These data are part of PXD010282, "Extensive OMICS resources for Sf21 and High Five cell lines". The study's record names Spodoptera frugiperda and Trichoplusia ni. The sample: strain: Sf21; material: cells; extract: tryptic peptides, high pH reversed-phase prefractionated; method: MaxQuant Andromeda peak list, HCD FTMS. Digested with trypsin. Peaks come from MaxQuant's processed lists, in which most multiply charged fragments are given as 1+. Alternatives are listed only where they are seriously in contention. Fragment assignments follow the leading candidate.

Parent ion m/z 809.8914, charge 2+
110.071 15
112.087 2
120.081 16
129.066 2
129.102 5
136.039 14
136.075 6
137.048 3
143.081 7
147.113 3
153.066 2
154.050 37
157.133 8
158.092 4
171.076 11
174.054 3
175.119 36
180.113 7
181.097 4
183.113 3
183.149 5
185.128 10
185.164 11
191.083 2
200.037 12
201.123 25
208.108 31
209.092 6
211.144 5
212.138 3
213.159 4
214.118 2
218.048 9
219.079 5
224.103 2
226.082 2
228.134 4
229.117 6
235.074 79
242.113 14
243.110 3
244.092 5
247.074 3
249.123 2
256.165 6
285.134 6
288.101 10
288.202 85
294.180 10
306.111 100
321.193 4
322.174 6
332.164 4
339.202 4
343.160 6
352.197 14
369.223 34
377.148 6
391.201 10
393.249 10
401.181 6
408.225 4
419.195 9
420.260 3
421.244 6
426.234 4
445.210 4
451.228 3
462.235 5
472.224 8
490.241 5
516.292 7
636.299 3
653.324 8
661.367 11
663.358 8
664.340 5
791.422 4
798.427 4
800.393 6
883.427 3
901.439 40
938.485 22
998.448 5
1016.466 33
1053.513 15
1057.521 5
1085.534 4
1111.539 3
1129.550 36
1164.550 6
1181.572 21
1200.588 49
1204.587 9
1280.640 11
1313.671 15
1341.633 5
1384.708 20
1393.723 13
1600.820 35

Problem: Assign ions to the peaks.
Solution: y1 +R 175.12, y2 +L 288.20, y5 +YSD 653.32, y6 +F 800.39, y7 +T 901.44, y7 2+ 451.23, y8 +D 1016.47, y9 +L 1129.55, y10 +A 1200.59, y11 +L 1313.67, y12 +A 1384.71, b2 +SM[+15.9949] 235.07, b3 +A 306.11, b4 +L 419.20, y1-NH3 158.09, y5-NH3 636.30, y7-H2O 883.43, y8-H2O 998.45, y9-H2O 1111.54, b2-CH4SO 171.08, b3-CH4SO 242.11, b3-H2O 288.10, b4-H2O 401.18, b5-CH4SO 426.23, b5-H2O 472.22, a4 391.20, int. AL-CO 157.13, int. AL 185.13, int. M[+15.9949]A-CO 191.08, int. LD-CO 201.12, int. M[+15.9949]A 219.08, int. LD 229.12, int. TF 249.12, int. ALA 256.17, int. M[+15.9949]AL 332.16, R-NH3 immonium 112.09, F immonium 120.08, Y immonium 136.08

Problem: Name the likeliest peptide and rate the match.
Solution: SM[+15.9949]ALALDTFYSDLR, 99%

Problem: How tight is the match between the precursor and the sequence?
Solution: The calculated m/z comes out at 809.8927, for an error of -1.6 ppm.